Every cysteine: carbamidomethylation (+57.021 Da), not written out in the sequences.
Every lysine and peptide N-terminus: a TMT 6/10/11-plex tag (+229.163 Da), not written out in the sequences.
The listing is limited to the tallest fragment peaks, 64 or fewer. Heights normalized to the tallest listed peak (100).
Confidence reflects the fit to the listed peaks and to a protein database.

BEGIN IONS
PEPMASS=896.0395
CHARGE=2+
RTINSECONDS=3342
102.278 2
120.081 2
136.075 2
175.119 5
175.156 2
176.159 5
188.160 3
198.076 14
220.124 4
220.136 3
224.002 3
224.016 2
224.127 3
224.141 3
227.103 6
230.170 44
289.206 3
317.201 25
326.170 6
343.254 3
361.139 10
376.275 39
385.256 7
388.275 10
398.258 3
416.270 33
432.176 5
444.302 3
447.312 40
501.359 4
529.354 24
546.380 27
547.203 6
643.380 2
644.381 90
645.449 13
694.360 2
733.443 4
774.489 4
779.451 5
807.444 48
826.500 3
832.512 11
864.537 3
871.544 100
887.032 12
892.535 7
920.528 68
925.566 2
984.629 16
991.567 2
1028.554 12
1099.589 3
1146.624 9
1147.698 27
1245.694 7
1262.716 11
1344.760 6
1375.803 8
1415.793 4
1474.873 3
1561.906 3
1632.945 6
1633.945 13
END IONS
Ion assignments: 376.275 [y1] | 447.312 [y2] | 546.380 [y3] | 645.449 [y4] | 774.489 [y5] | 871.544 [y6] | 984.629 [y7] | 1147.698 [y8] | 1262.716 [y9] | 1375.803 [y10] | 1474.873 [y11] | 317.201 [b1] | 416.270 [b2] | 529.354 [b3] | 644.381 [b4] | 807.444 [b5] | 920.528 [b6] | 1146.624 [b8] | 1245.694 [b9] | 1344.760 [b10] | 1415.793 [b11] | 398.258 [b2-H2O] | 289.206 [a1] | 388.275 [a2] | 501.359 [a3] | 779.451 [a5] | 892.535 [a6] | 887.032 [parent-H2O++] | 227.103 [PE internal] | 326.170 [PEV internal] | 136.075 [immonium Y] | 230.170 [intact tag]
Peptide matches:
  SVLDYLPEVVAK: 99%
Mods: only the fixed ones
Elemental formula: C78[13C]8H141N15[15N]2O23
Monoisotopic mass: 1790.0595 Da
Intensity explained: 82%
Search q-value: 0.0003
Observed mass: 1790.064 Da

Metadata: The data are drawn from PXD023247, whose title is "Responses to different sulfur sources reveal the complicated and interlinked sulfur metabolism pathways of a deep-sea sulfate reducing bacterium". Biological source: Oceanidesulfovibrio marinus. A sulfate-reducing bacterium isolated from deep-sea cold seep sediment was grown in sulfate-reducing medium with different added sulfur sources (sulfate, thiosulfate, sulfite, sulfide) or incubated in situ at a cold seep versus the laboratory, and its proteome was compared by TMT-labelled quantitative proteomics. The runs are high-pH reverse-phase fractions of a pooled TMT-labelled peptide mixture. Sample details: run type: fraction series; strain: CS1; material: cells. Enzyme used for proteolysis: trypsin. Instrument: Q Exactive Plus; fragmentation: HCD.